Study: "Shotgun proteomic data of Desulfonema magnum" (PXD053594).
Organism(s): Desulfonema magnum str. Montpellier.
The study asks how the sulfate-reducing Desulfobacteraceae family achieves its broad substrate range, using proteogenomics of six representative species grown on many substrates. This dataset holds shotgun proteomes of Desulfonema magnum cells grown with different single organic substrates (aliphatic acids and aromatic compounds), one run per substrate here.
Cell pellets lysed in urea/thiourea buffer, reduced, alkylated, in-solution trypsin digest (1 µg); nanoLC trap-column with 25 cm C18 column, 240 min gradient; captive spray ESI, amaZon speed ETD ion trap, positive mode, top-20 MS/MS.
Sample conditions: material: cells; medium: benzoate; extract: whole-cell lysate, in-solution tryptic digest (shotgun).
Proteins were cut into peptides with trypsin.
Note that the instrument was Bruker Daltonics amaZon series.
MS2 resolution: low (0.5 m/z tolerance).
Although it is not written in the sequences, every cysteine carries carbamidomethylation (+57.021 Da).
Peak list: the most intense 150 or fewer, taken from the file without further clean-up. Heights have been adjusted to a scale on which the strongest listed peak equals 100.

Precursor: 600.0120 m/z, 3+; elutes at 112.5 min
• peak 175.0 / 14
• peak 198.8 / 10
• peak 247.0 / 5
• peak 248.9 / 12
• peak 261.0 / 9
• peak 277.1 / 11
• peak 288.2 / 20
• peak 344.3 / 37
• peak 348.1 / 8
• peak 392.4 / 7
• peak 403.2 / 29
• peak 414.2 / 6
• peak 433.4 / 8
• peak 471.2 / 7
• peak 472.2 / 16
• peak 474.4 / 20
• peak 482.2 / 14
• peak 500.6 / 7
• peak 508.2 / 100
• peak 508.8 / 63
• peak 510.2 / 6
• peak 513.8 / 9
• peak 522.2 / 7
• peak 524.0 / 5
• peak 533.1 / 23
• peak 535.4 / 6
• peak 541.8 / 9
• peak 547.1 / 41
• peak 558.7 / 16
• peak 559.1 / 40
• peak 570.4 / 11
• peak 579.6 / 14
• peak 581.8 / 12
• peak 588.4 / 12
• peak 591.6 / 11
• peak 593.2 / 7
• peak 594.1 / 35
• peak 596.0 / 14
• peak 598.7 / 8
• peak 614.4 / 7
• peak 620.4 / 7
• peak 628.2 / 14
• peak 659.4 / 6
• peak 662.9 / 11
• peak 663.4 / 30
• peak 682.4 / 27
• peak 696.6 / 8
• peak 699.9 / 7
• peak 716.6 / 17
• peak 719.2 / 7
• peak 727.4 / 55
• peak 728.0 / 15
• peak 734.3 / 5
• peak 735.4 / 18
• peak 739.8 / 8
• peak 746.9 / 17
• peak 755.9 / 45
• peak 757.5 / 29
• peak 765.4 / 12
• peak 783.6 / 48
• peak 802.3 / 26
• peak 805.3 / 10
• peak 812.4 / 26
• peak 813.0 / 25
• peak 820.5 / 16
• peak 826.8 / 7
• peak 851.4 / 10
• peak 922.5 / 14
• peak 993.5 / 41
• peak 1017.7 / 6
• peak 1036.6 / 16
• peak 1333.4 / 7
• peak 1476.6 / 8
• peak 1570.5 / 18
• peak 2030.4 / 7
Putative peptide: IRGELITPIAMEEGLR
Confidence in the match: near certain
Elemental formula: C78H136N22O24S; Theoretical neutral mass: 1796.9819 Da; Share of listed intensity explained: 44%; Bond coverage: 8 of 15; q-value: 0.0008; Taxon: Desulfonema magnum; Residues the ladder does not order: I1-I6, P8-I9, M11-E12
Assignments: 175.0 -> y1, 288.2 -> y2, 392.4 -> b7++, 403.2 -> y7++, 474.4 -> y4, 508.2 -> y9++, 524.0 -> b10-H2O++, 533.1 -> b10++, 559.1 -> y10++, 594.1 -> p-H2O+++, 662.9 -> b12++ or y12-H2O++, 682.4 -> b6, 727.4 -> b13++, 734.3 -> y6, 746.9 -> b14-H2O++, 755.9 -> b14++, 783.6 -> b7, 805.3 -> y7, 812.4 -> b15++, 993.5 -> b9